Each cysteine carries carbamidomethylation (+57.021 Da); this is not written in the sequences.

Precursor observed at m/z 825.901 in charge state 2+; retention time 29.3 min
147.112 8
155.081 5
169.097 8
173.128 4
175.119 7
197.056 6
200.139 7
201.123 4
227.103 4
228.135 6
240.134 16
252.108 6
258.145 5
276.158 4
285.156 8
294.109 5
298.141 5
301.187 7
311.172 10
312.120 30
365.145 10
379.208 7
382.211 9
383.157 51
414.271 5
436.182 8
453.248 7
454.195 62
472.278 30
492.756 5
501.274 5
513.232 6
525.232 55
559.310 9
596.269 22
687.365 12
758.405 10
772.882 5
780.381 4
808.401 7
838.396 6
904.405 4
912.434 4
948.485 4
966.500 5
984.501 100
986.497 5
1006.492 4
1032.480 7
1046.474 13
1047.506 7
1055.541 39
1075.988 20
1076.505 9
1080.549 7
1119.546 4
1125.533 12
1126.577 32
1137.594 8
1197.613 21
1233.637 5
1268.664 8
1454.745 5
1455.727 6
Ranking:
#1 [Formyl]-GEPAAAAAPEAGASPVEK [0.90]
Modified residues: formylation on the N-terminus | Chemical formula: C70H111N19O27 | Theoretical neutral mass: 1649.7897 Da | Matched intensity: 73% | Backbone bonds with an ion: 12 of 17 | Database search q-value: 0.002 | Source protein: Myristoylated alanine-rich C-kinase substrate (MARCKS, P29966) | Taxon: Homo sapiens | Observed mass: 1649.787 Da
Peak labels:
y1+: 147.112
y2+: 276.158
y4+: 472.278
y5+: 559.310
y7+: 687.365
y8+: 758.405
y10+: 984.501
y10++: 492.756
y11+: 1055.541
y12+: 1126.577
y13+: 1197.613
b3+: 312.120
b4+: 383.157
b5+: 454.195
b6+: 525.232
b7+: 596.269
y2-H2O+: 258.145
y10-H2O+: 966.500
b2-H2O+: 197.056
b3-H2O+: 294.109
b4-H2O+: 365.145
b5-H2O+: 436.182
PA internal: 169.097
EP internal: 227.103
PAA internal: 240.134
AAAA internal: 285.156
EPA internal: 298.141
PAAA internal: 311.172
PAAAA internal: 382.211
PAAAAA internal: 453.248
PEAGAS internal: 513.232

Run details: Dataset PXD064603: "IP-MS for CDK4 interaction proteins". The sample was prepared from Homo sapiens. Flag immunoprecipitation-mass spectrometry was used to find proteins that interact with CDK4, seeking deubiquitinases that control CDK4 stability. HEK-293T cells were transfected with Flag-tagged CDK4 or an empty Flag vector and the anti-Flag pull-downs were compared. Recorded for this sample: strain: HEK-293T; material: cells; genotype: Flag-CDK4 overexpression; treatment: anti-Flag immunoprecipitation; time: 48 h after transfection; extract: Flag M2-agarose pull-down, SDS-PAGE. The proteins underwent trypsin digestion. Mass spectrometer: Orbitrap Fusion Lumos. Fragmentation method: HCD.